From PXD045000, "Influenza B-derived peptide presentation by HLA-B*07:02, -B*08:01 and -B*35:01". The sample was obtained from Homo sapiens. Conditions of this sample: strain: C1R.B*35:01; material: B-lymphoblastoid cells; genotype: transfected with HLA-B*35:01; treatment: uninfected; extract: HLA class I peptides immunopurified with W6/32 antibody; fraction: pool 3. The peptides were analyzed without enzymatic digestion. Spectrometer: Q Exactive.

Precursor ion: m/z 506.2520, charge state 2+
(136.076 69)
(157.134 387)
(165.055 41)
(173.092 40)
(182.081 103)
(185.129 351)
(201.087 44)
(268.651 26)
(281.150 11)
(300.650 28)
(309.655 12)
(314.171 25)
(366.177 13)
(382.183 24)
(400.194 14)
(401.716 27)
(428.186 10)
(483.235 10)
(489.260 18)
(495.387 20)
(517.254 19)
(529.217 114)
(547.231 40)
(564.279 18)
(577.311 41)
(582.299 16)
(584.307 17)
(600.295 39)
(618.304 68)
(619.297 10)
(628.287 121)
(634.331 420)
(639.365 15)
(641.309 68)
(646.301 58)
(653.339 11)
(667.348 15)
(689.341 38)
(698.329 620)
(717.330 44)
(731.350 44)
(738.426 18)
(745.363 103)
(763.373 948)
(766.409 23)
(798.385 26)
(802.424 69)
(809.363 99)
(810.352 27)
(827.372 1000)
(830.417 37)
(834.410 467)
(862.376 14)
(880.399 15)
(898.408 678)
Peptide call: LAEGGRM[+15.9949]VY
Certainty: 99%
Runners-up: nothing close
Mods: oxidation on M7
Elemental formula: C43H70N12O14S
Theoretical neutral mass: 1010.4855 Da
Precursor error: +3.9 ppm
Backbone bonds with an ion: 7 of 8
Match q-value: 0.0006
Taxon: Homo sapiens
Measured neutral mass: 1010.489 Da
Residues whose order the peaks leave open: G5-R6
Identified fragments:
182.081  y1
281.150  y2
428.186  y3
641.309  y5
698.329  y6
827.372  y7
898.408  y8
185.129  b2
314.171  b3
731.350  b7
366.177  b7++
830.417  b8
577.311  y5-CH4SO
634.331  y6-CH4SO
763.373  y7-CH4SO
809.363  y7-H2O
810.352  y7-NH3
834.410  y8-CH4SO
880.399  y8-H2O
667.348  b7-CH4SO
157.134  a2
802.424  a8
173.092  internal AE-CO
201.087  internal AE
400.194  internal EGGR
136.076  imm(Y)